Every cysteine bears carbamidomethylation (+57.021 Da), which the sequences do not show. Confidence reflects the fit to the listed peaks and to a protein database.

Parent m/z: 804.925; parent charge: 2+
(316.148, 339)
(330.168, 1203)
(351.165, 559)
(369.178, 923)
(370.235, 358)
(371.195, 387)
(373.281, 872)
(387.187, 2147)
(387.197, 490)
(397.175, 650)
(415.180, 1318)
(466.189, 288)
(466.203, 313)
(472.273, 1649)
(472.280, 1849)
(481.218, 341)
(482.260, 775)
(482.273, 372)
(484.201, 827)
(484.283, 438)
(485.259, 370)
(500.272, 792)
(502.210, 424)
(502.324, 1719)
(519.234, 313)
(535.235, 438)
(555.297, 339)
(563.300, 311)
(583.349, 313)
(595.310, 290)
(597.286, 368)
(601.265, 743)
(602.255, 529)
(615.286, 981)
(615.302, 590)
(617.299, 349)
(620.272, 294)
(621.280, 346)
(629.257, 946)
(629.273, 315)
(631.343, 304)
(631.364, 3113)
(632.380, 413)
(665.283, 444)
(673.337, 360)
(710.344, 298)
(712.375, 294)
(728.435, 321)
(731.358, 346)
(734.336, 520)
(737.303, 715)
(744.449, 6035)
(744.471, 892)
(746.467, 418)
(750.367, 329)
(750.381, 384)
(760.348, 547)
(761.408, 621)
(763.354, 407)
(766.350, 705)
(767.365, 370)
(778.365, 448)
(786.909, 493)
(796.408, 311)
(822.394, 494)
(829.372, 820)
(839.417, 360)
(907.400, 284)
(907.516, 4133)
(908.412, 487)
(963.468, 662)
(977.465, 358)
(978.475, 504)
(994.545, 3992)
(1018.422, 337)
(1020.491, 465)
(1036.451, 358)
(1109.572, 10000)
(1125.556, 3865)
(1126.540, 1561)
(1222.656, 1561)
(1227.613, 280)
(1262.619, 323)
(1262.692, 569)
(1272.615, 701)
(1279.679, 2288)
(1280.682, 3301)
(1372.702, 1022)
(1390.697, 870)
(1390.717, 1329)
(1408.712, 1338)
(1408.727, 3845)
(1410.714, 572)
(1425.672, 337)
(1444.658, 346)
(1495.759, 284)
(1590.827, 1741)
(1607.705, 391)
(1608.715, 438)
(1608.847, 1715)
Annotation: [(373.281, "y3 +LLK"), (502.324, "y4 +E"), (631.364, "y5 +E"), (744.449, "y6 +I"), (907.516, "y7 +Y"), (994.545, "y8 +S"), (1109.572, "y9 +D"), (555.297, "y9^2"), (1222.656, "y10 +L"), (1279.679, "y11 +G"), (1408.727, "y12 +E"), (761.408, "y13^2 +I"), (330.168, "b3 +SIE"), (387.187, "b4 +G"), (500.272, "b5 +L"), (615.302, "b6 +D"), (978.475, "b9 +SYI"), (631.343, "y11-H2O^2"), (1390.717, "y12-H2O"), (369.178, "b4-H2O"), (482.260, "b5-H2O"), (597.286, "b6-H2O"), (472.280, "a5"), (796.408, "precursor-NH3^2"), (1608.847, "precursor"), (316.148, "int(LDS)"), (415.180, "int(EGLD)"), (485.259, "int(IEEL)"), (1280.682, "y11 M+1")]
Candidate sequences:
* SIEGLDSYIEELLK (99%)
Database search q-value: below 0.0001
Residues the ladder does not order: L12-K14

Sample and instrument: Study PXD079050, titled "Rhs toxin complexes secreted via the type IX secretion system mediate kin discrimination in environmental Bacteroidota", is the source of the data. The sample material stems from Chryseobacterium nematophagum. Cleaved with trypsin. Mass spectrometer: timsTOF HT.